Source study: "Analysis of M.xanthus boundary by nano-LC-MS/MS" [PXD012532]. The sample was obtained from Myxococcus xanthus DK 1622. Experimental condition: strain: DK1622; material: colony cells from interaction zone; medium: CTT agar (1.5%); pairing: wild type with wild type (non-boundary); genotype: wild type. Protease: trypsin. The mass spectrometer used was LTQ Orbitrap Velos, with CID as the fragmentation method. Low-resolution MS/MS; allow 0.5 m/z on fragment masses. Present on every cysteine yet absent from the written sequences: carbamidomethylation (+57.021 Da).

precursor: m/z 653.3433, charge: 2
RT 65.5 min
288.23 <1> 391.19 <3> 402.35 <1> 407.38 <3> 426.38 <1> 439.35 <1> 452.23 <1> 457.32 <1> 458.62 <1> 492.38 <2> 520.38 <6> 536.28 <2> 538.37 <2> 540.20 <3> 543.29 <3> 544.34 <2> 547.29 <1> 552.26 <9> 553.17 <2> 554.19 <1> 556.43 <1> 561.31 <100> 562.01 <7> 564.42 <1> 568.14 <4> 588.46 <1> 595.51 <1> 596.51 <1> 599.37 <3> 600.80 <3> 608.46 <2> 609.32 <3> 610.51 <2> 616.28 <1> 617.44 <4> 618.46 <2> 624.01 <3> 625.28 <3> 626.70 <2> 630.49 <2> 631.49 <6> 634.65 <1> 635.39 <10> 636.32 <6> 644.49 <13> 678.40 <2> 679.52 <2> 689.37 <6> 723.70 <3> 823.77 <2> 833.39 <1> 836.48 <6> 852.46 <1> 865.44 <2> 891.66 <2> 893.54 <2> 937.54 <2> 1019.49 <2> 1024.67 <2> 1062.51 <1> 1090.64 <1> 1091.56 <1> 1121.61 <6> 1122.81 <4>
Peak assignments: 561.31 y10²⁺ | 644.49 prec-H2O²⁺ | 552.26 y10-H2O²⁺ | 836.48 y7 | 1121.61 y10 | 689.37 y6 | 617.44 b6 | 1122.81 y10 isotope | 599.37 b6-H2O | 937.54 y8 | 618.46 b6 isotope
Sequence: ALPSTFTDANLR (confidence 0.99)
Molecular formula: C57H92N16O19
Precursor error: -0.3 ppm
Bond coverage: 4 of 11
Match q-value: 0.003
Source protein: Lipoprotein (MXAN_0962, Q1DDQ0)
Taxon: Myxococcus xanthus
Order not shown by the fragments: A1-L2, P3-S4, T7-R12